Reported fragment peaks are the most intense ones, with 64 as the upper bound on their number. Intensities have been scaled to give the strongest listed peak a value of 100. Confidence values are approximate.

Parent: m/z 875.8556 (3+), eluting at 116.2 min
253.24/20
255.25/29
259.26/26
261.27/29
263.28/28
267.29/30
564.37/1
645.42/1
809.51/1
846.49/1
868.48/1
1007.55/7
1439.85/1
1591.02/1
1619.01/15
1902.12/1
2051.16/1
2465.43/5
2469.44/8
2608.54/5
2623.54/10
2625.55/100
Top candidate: [+304.2071]-GLVASNLNLK[+304.2071]PGEC[+57.0215]LK[+304.2071] - 90%
Elemental formula: C98[13C]21H204N24[15N]6O32S | Explained intensity: 40% | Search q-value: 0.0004 | Protein match: Galectin-1 (LGALS1, P48538) | Residues: 4-19 | Observed mass: 2624.545 Da
Peak assignments:
1007.55,y6
1439.85,y7
645.42,b4
846.49,b6
1619.01,b10
1902.12,b13
1591.02,a10
2625.55,parent

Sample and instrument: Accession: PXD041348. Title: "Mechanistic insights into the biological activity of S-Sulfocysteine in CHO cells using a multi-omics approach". Sample source (organism): Cricetulus griseus. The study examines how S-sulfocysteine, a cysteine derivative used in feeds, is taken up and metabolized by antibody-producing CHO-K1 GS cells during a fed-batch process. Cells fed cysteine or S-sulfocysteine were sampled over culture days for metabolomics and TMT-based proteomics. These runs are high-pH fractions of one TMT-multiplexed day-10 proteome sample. Conditions of this sample: run type: fraction series; strain: CHO-K1 GS; material: cells; extract: tryptic peptides, high pH reversed-phase fraction; fraction: fraction 4. The proteins had been digested by trypsin. Data were collected on timsTOF Pro.